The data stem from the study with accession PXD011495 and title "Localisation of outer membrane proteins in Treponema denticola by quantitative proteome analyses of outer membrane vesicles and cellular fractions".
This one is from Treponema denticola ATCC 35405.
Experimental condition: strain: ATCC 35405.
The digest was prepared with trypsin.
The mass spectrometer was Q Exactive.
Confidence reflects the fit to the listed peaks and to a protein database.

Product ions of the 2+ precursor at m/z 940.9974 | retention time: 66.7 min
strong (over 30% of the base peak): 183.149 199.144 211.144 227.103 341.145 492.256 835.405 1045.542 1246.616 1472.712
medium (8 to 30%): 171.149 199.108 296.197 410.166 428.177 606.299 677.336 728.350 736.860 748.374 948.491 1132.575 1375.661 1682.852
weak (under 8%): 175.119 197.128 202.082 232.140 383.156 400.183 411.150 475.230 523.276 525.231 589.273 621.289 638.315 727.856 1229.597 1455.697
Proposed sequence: VVPIPENSPISAANPYGR
Match probability: 0.99
Close rivals: none close
Mods: none
Elemental formula: C84H133N23O26
Mass error: +0.6 ppm
Backbone bonds with an ion: 15 of 17
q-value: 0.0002
Source protein: UDP-glucose 4-epimerase (galE, Q73LV9)
Protein's organism: Treponema denticola
Observed mass: 1879.980 Da
Stretches of unproven order: P15-Y16
Annotated peaks:
a2 171.149
y1 175.119
internal PI-CO 183.149
internal VP 197.128
internal PE-CO 199.108
b2 199.144
internal NS 202.082
internal PI 211.144
internal PE 227.103
y2 232.140
b3 296.197
internal PEN 341.145
internal PENS 428.177
y4-NH3 475.230
y4 492.256
y10++ 523.276
internal PENSP 525.231
y5-NH3 589.273
y5 606.299
internal PIPENS 638.315
y6 677.336
y14-H2O++ 727.856
y14-NH3++ 728.350
y14++ 736.860
y7 748.374
y8 835.405
y9 948.491
y10 1045.542
y11 1132.575
y12-NH3 1229.597
y12 1246.616
y13 1375.661
y14-NH3 1455.697
y14 1472.712
y16 1682.852